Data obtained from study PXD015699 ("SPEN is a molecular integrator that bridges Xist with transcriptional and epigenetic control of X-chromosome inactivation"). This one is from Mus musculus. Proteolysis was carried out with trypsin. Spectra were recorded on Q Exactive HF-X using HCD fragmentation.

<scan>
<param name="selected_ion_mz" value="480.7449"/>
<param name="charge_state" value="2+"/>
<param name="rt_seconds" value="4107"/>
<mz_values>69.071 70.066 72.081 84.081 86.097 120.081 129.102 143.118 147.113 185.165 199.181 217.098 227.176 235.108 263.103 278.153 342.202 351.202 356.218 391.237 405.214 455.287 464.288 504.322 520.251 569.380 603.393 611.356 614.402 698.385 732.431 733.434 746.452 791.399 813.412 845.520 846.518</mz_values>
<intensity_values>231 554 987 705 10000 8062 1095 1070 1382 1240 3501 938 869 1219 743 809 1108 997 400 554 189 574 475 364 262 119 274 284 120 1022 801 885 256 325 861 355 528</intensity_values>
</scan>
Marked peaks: 147.113 = y1 +K | 351.202 = y3 +GF | 464.288 = y4 +L | 611.356 = y5 +F | 698.385 = y6 +S | 813.412 = y7 +D | 263.103 = b2 +FD | 129.102 = y1-H2O | 235.108 = a2 | 405.214 = internal-SFLG | 84.081 = Imm-K-NH3 | 86.097 = Imm-L/I | 120.081 = Imm-F
Call: FDSFLGFK
Chance of being right: 99%
Molecular formula: C48H65N9O12
Calculated monoisotopic mass: 959.4753 Da
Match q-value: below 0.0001
Protein: Zinc finger protein 318 (Znf318, Q99PP2)
Protein positions: 500-507
Order not shown by the fragments: G6-F7
Probable second peptide in the scan: IVEILLMK (2+, m/z 479.80): 278.153 = y2 | 342.202 = b3 | 391.237 = y3 | 455.287 = b4 | 504.322 = y4 | 746.452 = y6 | 845.520 = y7